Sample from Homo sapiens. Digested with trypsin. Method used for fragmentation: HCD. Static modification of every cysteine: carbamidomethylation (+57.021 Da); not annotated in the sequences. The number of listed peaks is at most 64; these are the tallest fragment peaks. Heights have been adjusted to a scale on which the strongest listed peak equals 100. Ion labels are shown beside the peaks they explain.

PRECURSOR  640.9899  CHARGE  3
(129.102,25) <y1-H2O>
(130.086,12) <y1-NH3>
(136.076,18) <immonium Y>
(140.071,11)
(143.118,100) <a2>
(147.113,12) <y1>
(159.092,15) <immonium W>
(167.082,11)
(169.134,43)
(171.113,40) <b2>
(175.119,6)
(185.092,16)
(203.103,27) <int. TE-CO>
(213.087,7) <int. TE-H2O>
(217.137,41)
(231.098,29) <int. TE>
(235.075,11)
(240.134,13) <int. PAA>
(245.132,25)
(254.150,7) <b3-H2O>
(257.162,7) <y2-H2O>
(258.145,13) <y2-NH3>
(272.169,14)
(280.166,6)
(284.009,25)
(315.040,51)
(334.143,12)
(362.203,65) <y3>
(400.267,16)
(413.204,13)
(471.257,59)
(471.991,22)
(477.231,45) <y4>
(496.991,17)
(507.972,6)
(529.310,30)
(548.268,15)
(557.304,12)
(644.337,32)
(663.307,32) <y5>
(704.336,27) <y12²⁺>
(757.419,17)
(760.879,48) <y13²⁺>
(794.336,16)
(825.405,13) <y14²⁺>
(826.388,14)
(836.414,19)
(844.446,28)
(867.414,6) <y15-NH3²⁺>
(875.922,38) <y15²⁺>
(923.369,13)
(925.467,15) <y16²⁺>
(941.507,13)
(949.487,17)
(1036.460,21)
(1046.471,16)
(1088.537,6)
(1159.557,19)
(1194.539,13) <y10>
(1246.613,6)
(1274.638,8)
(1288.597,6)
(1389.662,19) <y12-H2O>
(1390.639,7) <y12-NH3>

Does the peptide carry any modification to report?
Yes, the peptide is modified: deamidation on N14.

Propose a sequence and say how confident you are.
AVTELGRPAAEYWN(deam)SQK, almost certain

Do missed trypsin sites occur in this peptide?
None.

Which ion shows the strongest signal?
The ion observed at m/z 143.118 is a2. It represents the first 2 residues (AV), charge 1+, minus CO.

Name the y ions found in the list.
y1, y3, y4, y5, y10, y12, y13, y14, y15 and y16.